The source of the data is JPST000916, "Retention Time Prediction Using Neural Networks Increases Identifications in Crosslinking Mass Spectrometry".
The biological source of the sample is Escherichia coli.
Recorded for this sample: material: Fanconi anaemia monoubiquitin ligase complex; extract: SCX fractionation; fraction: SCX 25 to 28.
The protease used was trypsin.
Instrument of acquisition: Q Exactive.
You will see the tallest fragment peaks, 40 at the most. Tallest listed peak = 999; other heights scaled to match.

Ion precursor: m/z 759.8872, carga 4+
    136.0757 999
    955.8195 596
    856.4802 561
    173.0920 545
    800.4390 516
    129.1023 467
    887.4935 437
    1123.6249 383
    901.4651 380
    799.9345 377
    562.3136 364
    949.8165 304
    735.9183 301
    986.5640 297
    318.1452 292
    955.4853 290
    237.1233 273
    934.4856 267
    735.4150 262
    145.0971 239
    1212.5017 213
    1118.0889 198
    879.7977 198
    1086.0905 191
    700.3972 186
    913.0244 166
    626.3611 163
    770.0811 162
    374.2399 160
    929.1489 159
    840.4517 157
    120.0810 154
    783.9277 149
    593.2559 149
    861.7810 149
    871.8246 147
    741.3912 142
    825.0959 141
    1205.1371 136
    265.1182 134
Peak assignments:
136.0757	Imm-Y
955.8195	y24 3+ M+1
856.4802	y15 2+
173.0920	b2
800.4390	y14 2+ M+1
129.1023	y1-H2O
887.4935	y8
1123.6249	y10
799.9345	y14 2+
562.3136	y10 2+
735.9183	y13 2+ M+1
986.5640	y9
318.1452	b3-H2O
955.4853	y24 3+
237.1233	internal TY-CO
735.4150	y13 2+
145.0971	a2
1212.5017	b10
913.0244	y16 2+
626.3611	y11 2+
374.2399	y3
120.0810	Imm-F
741.3912	y7-H2O
265.1182	internal TY
Putative IDs:
  ATYTQTHM(ox)DFIIEAFKHVKENAANIK (confidence 90%)
Modified residues: oxidation on M8 | Elemental formula: C136H210N36O41S | Calculated monoisotopic mass: 3035.5175 Da | Share of listed intensity explained: 73% | Backbone bonds with an ion: 10 of 25 | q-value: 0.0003 | Protein's organism: Escherichia coli | Precursor neutral mass: 3035.520 Da | Residues the ladder does not order: A1-T2, Y3-F10, A14-F15, K19-A23, N24-K26